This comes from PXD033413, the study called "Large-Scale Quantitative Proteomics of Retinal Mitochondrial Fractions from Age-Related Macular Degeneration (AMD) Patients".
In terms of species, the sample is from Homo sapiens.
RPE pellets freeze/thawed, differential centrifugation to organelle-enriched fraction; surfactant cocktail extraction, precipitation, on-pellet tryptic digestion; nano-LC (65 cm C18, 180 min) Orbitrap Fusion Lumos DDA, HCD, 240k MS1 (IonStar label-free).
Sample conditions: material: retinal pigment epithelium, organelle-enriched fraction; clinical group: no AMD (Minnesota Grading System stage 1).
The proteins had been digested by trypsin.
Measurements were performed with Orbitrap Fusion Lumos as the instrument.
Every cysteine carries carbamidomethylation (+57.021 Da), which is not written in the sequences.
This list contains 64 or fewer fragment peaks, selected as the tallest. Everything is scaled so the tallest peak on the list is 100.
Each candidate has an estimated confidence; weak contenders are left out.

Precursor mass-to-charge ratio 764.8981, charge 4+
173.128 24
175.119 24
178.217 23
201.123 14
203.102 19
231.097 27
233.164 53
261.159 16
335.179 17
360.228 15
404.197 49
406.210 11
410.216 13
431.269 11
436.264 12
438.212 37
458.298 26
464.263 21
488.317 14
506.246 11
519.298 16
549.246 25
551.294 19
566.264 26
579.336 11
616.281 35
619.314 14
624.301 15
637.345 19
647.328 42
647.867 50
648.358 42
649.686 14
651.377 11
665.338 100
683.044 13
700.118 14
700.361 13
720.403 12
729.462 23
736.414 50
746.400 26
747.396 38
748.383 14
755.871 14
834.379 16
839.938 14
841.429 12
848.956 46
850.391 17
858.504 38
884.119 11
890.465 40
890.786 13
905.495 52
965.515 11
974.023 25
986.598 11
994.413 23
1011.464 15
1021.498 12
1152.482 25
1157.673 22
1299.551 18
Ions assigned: 175.119 [y1+ +R]; 488.317 [y4+ +TVI]; 729.462 [y6+ +QL]; 858.504 [y7+ +E]; 986.598 [y8+ +K]; 1157.673 [y10+ +GN]; 579.336 [y10++]; 647.867 [y11++ +H]; 848.956 [y15++]; 905.495 [y16++ +L]; 974.023 [y17++ +H]; 649.686 [y17+++]; 261.159 [b2+ +FL]; 1011.464 [b8+]; 506.246 [b8++]; 624.301 [b10++ +VH]; 890.786 [b23+++]; 839.938 [y15-H2O++]; 965.515 [y17-NH3++]; 233.164 [a2+]
Top hit: FLKQDTYDVHLSLSDHGNKEQLTVIR
Match probability: 99%
PTMs: none
Chemical formula: C135H214N38O43
Backbone bonds with an ion: 13 of 25
From protein: Cadherin-3 (CDH3, P22223)
Protein positions: 609-634
Organism: Homo sapiens
Precursor neutral mass: 3055.563 Da
Stretches of unproven order: F1-L2, K3-D8, S12-D15, G17-N18, Q21-L22, V24-I25